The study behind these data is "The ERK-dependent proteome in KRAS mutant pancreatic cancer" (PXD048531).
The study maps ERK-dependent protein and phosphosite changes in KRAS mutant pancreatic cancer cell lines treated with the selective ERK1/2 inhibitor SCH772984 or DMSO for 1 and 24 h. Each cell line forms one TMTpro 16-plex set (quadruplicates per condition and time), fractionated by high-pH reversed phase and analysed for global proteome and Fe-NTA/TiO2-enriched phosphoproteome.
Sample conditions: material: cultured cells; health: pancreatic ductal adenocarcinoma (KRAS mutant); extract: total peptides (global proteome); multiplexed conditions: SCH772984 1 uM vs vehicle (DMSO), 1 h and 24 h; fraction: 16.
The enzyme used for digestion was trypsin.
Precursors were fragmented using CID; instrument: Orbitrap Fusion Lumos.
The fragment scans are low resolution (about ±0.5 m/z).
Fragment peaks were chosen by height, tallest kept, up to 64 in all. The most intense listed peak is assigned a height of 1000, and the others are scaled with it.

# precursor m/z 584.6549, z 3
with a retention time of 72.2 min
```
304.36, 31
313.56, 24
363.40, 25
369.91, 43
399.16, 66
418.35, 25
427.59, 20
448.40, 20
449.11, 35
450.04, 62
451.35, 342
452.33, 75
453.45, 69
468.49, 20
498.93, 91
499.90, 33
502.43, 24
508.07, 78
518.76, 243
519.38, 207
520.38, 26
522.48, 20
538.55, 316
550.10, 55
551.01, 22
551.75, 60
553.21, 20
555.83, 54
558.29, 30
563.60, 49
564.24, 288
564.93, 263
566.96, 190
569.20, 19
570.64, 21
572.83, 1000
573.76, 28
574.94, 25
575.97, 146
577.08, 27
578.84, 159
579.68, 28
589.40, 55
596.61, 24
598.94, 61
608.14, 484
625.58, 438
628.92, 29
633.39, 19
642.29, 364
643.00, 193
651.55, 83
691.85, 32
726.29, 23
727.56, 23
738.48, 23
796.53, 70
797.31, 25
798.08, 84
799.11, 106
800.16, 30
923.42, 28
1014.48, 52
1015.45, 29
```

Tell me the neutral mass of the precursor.
From (m/z − 1.00728) × 3 we get 1750.943 Da.

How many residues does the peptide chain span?
Its length is 10 residues.

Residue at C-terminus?
K (lysine).

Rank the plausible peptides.
(tmtpro)-IFDSSC(cam)ISSK(tmtpro)
Assignment confidence: near certain
Could also be: nothing close

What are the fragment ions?
451.35: y1 +K(tmtpro)
538.55: y2 +S
625.58: y3 +S
738.48: y4 +I
450.04: y5^2+ +C(cam)
418.35: b1 +(tmtpro)-I
1014.48: b6
564.24: b7^2+ +I
608.14: b8^2+ +S
651.55: b9^2+ +S
498.93: b6-18^2+
642.29: b9-18^2+
578.84: p-18^3+
452.33: y1 isotope
1015.45: b6 isotope

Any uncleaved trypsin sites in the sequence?
None present.